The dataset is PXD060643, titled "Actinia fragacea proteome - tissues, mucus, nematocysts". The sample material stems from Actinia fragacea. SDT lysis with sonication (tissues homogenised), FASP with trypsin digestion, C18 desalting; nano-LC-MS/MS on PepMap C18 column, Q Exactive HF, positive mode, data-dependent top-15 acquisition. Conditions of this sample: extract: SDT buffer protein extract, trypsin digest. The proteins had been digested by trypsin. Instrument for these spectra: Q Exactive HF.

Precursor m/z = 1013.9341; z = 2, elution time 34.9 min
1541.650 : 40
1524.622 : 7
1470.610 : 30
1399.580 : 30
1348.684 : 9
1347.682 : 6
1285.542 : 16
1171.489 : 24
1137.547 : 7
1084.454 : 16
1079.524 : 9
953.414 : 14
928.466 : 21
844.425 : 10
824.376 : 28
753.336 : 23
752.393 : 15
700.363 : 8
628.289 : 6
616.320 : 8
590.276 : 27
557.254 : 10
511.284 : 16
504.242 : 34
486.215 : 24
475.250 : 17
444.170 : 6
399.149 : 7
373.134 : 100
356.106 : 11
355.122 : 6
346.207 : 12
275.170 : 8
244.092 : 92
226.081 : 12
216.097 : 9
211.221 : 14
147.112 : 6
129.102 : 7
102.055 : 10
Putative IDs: {"NEEIAANNSMEAYDEAQK": "99%"}
Modifications: none
Error: -2.4 ppm
Intensity explained: 78%
Backbone bonds with an ion: 16 of 17
Observed mass: 2025.854 Da
Order taken from the database: N1-E2
Identified fragments: 147.112 -> y(1) | 275.170 -> y(2) | 346.207 -> y(3) | 475.250 -> y(4) | 590.276 -> y(5) | 753.336 -> y(6) | 824.376 -> y(7) | 953.414 -> y(8) | 1084.454 -> y(9) | 1171.489 -> y(10) | 1285.542 -> y(11) | 1399.580 -> y(12) | 1470.610 -> y(13) | 1541.650 -> y(14) | 244.092 -> b(2) | 373.134 -> b(3) | 486.215 -> b(4) | 557.254 -> b(5) | 628.289 -> b(6) | 129.102 -> y(1)-H2O | 1524.622 -> y(14)-NH3 | 226.081 -> b(2)-H2O | 355.122 -> b(3)-H2O | 356.106 -> b(3)-NH3 | 216.097 -> a(2) | 444.170 -> internal DEAQ | 102.055 -> E immonium